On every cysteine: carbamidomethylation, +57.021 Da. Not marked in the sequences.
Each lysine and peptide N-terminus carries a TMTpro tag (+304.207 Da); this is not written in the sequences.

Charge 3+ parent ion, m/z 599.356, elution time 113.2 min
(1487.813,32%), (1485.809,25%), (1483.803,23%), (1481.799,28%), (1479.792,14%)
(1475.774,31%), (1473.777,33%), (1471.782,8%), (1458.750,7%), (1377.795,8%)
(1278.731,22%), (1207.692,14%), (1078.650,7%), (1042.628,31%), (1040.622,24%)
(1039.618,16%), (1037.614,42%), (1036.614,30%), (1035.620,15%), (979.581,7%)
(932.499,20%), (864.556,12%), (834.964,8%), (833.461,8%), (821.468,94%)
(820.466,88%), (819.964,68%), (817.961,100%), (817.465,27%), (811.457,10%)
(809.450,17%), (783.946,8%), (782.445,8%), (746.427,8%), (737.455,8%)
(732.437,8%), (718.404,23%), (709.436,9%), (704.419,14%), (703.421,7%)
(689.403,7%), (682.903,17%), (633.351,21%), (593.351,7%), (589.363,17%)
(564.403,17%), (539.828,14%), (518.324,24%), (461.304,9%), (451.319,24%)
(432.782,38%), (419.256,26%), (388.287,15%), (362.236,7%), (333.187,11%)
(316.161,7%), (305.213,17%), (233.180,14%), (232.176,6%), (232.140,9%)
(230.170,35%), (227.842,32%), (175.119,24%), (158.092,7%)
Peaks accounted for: y1 +R (175.119), y2 +G (232.140), y3 +T (333.187), y5 +KV (864.556), y5^2 (432.782), y6 +D (979.581), y7 +V (1078.650), y7^2 (539.828), y8 +E (1207.692), y9 +A (1278.731), y10 +V (1377.795), y10^2 (689.403), b1 +N (419.256), b2 +V (518.324), b3 +A (589.363), b4 +E (718.404), b5 +V (817.465), b6 +D (932.499), b7^2 +K (682.903), b8^2 +V (732.437), y1-NH3 (158.092), y3-NH3 (316.161), parent-H2O^3 (593.351), tag ion (305.213)
Ranked matches:
1. NVAEVDKVTGR | 0.99
PTMs: only the fixed ones | Peptide ends: one end was not made by the enzyme

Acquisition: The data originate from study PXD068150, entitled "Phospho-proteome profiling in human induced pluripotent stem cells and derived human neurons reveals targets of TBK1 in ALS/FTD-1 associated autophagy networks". The sample is from Homo sapiens. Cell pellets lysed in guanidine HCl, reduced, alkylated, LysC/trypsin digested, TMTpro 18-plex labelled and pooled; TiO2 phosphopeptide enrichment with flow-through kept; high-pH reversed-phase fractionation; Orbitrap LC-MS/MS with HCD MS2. Conditions of this sample: method: TMTpro 18-plex, Orbitrap HCD MS2. Enzyme used for proteolysis: trypsin. The peptide ions were fragmented by HCD.